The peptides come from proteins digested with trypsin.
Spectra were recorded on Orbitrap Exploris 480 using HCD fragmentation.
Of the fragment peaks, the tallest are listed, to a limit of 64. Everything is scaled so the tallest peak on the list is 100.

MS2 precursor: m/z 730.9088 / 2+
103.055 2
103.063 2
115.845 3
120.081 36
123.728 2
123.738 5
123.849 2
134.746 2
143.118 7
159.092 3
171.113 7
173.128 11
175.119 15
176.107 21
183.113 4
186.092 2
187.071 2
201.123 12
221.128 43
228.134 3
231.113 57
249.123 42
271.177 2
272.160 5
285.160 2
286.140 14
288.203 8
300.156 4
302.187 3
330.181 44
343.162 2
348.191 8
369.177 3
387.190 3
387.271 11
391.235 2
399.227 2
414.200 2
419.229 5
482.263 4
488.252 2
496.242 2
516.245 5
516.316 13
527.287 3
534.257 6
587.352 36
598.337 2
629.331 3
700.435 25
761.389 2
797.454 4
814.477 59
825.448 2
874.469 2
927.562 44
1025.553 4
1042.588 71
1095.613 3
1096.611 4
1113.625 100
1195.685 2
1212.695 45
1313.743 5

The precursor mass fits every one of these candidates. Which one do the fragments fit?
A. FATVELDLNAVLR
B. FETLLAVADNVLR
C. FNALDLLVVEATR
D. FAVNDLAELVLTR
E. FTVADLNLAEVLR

Answer: E
Matched b and y ions per candidate: 6 for A, 4 for B, 2 for C, 2 for D and 18 for E.

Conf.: confident
What each peak is: [(120.08, "Imm-F"), (143.12, "int. VA-CO"), (171.11, "int. VA"), (173.13, "int. TV-CO"), (175.12, "y1"), (183.11, "int. TV-H2O"), (187.07, "int. AD"), (201.12, "int. TV"), (221.13, "a2"), (228.13, "int. LN"), (231.11, "b2-H2O"), (249.12, "b2"), (271.18, "y2-NH3"), (272.16, "int. TVA"), (286.14, "int. VAD"), (288.20, "y2"), (300.16, "int. ADL"), (330.18, "b3-H2O"), (343.16, "int. DLN"), (348.19, "b3"), (387.19, "int. TVAD"), (387.27, "y3"), (391.24, "a4"), (399.23, "y7-NH3++"), (414.20, "int. ADLN"), (419.23, "b4"), (516.25, "b5-H2O"), (516.32, "y4"), (534.26, "b5"), (587.35, "y5"), (598.34, "y11-NH3++"), (629.33, "b6-H2O"), (700.44, "y6"), (761.39, "b7"), (797.45, "y7-NH3"), (814.48, "y7"), (874.47, "b8"), (927.56, "y8"), (1025.55, "y9-NH3"), (1042.59, "y9"), (1095.61, "y10-H2O"), (1096.61, "y10-H2O M+1"), (1113.63, "y10"), (1212.70, "y11"), (1313.74, "y12")]